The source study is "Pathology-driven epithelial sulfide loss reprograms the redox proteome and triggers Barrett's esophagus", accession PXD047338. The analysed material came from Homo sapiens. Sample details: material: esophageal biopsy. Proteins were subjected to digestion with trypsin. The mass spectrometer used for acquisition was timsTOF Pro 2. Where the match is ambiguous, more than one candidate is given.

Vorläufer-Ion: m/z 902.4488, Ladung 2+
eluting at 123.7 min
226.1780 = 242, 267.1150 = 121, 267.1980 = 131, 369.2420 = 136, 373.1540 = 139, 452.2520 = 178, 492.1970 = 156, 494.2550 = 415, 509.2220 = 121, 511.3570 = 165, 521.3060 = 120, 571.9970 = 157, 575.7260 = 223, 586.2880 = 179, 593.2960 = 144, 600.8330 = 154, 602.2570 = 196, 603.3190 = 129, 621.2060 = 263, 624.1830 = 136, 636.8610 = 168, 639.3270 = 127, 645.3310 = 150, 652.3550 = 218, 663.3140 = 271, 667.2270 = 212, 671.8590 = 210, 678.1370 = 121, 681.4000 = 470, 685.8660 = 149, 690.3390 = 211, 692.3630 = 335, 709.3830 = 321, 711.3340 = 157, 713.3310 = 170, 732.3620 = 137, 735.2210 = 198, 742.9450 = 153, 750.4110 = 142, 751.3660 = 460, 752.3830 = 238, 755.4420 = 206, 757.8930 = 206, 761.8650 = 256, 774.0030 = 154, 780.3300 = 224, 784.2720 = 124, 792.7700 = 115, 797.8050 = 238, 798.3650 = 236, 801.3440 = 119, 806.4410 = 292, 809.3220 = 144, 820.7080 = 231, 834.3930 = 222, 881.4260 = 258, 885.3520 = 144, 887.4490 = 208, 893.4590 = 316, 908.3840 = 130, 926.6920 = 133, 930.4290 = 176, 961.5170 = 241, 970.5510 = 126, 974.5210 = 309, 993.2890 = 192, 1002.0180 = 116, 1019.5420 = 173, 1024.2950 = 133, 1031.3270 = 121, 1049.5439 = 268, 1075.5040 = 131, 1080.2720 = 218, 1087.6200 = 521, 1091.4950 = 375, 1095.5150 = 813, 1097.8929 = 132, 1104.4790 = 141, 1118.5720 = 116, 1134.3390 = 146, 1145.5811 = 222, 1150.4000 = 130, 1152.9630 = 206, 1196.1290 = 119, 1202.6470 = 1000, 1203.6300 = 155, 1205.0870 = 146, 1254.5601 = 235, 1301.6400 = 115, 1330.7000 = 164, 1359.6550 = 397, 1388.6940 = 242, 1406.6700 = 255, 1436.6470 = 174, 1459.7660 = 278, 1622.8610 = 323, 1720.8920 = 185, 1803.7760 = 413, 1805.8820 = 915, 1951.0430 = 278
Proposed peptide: LAALPENPPAIDWAYY (prob. 70%)
Assignments:
373.1540	int. DWA
602.2570	y4
692.3630	b7-NH3
709.3830	b7
806.4410	b8
893.4590	p-H2O++
974.5210	b10
1087.6200	b11
1095.5150	y9
1202.6470	b12
1388.6940	b13
1459.7660	b14